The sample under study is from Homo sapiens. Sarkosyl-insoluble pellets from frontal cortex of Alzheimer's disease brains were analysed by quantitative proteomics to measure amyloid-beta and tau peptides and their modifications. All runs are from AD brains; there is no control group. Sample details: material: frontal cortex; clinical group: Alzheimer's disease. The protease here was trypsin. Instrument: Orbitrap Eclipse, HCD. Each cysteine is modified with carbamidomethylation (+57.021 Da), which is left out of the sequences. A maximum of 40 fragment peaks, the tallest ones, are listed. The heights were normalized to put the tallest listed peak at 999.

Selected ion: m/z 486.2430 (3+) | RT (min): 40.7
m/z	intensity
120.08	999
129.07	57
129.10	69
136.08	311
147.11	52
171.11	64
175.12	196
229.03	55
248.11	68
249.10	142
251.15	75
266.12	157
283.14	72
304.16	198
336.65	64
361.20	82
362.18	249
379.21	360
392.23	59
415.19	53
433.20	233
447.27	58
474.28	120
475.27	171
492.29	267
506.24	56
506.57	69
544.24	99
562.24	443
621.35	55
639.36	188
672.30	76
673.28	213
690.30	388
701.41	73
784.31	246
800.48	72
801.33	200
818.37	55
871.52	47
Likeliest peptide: QHLLFQQEEER (prob. 0.99)
PTMs: none
Formula: C63H97N19O21
Theoretical neutral mass: 1455.7106 Da
Share of listed intensity explained: 78%
Measured neutral mass: 1455.707 Da
Peaks accounted for:
120.08 immonium F
175.12 y1
248.11 b2-H2O
249.10 b2-NH3
251.15 int(HL)
266.12 b2
304.16 y2
336.65 y5-H2O^2+
361.20 b3-H2O
362.18 b3-NH3
379.21 b3
415.19 y3-H2O
433.20 y3
474.28 b4-H2O
475.27 b4-NH3
492.29 b4
562.24 y4
621.35 b5-H2O
639.36 b5
672.30 y5-H2O
673.28 y5-NH3
690.30 y5
801.33 y6-NH3
818.37 y6